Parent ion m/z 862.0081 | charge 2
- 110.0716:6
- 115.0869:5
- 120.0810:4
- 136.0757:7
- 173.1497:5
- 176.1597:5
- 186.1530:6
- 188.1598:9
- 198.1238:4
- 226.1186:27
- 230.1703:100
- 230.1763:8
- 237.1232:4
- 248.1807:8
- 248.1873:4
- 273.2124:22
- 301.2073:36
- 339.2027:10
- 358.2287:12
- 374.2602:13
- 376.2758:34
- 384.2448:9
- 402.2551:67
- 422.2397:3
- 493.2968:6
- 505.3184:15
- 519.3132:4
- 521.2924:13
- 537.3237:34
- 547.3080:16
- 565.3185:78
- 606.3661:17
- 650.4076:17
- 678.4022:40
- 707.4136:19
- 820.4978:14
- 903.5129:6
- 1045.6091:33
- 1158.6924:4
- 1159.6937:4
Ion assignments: tag ion at 230.1703 | b(3) at 565.3185 | b(2) at 402.2551 | b(4) at 678.4022 | b(1) at 301.2073 | a(3) at 537.3237 | y(1) at 376.2758 | y(7) at 1045.6091 | int PQ at 226.1186 | a(1) at 273.2124 | y(4) at 707.4136 | a(4) at 650.4076 | y(3) at 606.3661 | b(3)-H2O at 547.3080 | y(2) at 505.3184 | y(5) at 820.4978 | a(2) at 374.2602 | int LPQ at 339.2027 | b(2)-H2O at 384.2448 | Y immonium at 136.0757 | b(6) at 903.5129 | int PQ-CO at 198.1238 | y(8) 13C at 1159.6937 | y(8) at 1158.6924
Best match: (tmt)-ATYLPQLTTEK(tmt), probability 99%
Elemental formula: C73[13C]8H133N15[15N]2O23
Theoretical neutral mass: 1721.9969 Da
Precursor error: +2.7 ppm
Matched intensity: 86%
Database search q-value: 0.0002
Protein's organism: Homo sapiens
Order not fixed by the main ion series: P5-Q6

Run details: The sample under study is from Homo sapiens. The sample: run type: fraction series; material: cells; fraction: 5. The protease here was trypsin. MS2 spectra: HCD, acquired on Q Exactive HF.